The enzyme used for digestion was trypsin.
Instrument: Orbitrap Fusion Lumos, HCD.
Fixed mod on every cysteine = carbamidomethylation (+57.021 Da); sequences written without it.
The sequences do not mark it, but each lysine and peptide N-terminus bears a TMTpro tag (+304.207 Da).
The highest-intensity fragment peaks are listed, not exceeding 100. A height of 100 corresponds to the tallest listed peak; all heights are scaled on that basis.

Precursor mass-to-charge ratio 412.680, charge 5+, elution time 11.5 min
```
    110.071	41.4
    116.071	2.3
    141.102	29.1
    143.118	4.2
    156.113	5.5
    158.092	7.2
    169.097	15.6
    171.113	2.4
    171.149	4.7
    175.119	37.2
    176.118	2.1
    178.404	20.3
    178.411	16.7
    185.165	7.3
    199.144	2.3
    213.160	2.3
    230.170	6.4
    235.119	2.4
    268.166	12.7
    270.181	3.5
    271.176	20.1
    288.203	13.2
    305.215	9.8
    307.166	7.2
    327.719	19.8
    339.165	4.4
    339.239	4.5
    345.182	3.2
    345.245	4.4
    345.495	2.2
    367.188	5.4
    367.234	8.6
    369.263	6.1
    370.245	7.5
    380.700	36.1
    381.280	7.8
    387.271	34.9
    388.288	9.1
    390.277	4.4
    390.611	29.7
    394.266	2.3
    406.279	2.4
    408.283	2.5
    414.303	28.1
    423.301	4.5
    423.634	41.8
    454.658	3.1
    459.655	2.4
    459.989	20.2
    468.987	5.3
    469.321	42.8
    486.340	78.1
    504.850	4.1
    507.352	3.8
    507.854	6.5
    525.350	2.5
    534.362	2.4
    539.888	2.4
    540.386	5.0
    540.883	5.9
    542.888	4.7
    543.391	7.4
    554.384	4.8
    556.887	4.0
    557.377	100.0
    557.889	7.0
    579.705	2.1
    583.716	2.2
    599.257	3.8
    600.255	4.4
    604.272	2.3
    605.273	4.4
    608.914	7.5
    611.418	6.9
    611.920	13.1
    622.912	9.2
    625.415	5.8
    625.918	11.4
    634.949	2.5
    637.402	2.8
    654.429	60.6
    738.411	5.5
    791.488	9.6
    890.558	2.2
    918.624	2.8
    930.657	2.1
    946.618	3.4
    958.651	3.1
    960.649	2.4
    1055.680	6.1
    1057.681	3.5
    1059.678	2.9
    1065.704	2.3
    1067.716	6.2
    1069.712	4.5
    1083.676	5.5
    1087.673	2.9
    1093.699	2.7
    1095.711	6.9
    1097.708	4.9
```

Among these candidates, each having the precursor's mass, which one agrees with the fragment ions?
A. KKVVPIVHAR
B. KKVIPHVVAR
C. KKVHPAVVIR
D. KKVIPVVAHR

Best fit: C
Matched ions (b and y): 7 for A, 7 for B, 15 for C and 7 for D.

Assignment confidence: 0.99
Peak assignments: y1 +R = 175.119; y2 +I = 288.203; y3 +V = 387.271; y4 +V = 486.340; y5 +A = 557.377; y6 +P = 654.429; y6^2 = 327.719; y7 +H = 791.488; y8 +V = 890.558; b1^2 +K = 369.263; b2^3 +K = 390.611; b3^2 +V = 634.949; b3^3 = 423.634; b4^3 +H = 469.321; b6^3 +PA = 525.350; y1-NH3 = 158.092; y2-NH3 = 271.176; y3-NH3 = 370.245; y6-NH3 = 637.402; internal PA-CO = 141.102; internal AV-CO = 143.118; internal PA = 169.097; internal AV = 171.113; internal VV-CO = 171.149; internal VI-CO = 185.165; internal VV = 199.144; internal VI = 213.160; internal HP = 235.119; internal PAV = 268.166; internal AVV = 270.181; internal PAVV = 367.234; immonium H = 110.071; intact tag = 305.215